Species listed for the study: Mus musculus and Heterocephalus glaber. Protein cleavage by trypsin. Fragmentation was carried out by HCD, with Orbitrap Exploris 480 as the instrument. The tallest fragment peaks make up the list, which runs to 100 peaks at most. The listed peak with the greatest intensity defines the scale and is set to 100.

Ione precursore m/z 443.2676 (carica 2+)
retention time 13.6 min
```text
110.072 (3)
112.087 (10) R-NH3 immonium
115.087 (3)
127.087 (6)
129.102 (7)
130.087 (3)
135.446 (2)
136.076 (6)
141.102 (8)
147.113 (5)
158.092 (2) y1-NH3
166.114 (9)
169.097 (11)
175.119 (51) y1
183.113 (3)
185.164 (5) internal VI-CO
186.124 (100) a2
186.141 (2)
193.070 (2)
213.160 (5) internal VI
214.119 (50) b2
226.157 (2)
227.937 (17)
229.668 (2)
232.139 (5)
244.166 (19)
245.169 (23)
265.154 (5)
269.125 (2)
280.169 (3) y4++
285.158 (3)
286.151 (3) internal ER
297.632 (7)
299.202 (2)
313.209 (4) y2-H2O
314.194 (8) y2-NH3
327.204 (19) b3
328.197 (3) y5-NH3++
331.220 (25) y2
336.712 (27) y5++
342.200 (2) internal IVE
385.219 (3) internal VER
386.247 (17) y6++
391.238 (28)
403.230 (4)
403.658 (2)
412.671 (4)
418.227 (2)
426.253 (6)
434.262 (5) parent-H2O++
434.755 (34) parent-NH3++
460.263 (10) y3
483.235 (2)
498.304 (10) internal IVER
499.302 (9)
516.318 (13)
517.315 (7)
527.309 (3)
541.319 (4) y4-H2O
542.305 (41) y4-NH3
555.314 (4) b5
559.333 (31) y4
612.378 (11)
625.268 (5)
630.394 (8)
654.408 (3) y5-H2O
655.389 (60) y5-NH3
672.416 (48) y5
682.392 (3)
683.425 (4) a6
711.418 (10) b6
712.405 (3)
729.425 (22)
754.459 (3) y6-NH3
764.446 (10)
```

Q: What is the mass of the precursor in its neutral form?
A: The neutral mass is 884.521 Da, from (m/z − 1.00728) × 2.

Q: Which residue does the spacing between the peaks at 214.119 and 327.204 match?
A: The step is 113.085; leucine or isoleucine (L/I) has residue mass 113.084 and matches it.

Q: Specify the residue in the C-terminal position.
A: R = arginine.

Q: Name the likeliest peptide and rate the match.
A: NVIVERR
How sure: firm, 99%

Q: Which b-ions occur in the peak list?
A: b2, b3, b5 and b6.

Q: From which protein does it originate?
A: RUN domain-containing protein 3A (Rundc3a, O08576, Mus musculus), residues 23 to 29.

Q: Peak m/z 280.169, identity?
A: mz=280.169; ion=y4++; description=the last 4 residues (VERR), charge 2+

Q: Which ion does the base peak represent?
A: Assignment for m/z 186.124: a2, i.e. the first 2 residues (NV), charge 1+, minus CO.